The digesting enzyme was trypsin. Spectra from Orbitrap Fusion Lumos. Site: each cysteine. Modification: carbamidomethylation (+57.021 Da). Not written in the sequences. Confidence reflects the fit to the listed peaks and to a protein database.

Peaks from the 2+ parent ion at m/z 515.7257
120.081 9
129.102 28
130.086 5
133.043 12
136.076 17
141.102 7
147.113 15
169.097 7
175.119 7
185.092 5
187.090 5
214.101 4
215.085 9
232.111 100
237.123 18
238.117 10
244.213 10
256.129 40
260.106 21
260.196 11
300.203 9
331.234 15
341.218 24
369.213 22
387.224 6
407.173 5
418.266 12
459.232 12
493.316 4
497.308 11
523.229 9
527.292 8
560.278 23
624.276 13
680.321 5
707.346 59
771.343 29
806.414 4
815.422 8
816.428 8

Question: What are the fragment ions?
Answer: y1 +R (175.119), y5 (523.229), y6 +T (624.276), y7 +F (771.343), b2 +CV (260.106), b3 +F (407.173), y5-CH4SO (459.232), y6-CH4SO (560.278), y7-CH4SO (707.346), y8-CH4SO (806.414), a1 (133.043), a2 (232.111), immonium F (120.081)

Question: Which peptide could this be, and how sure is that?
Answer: CVFTGSGM[Oxidation]R
Assignment confidence: near certain
Competing matches: none found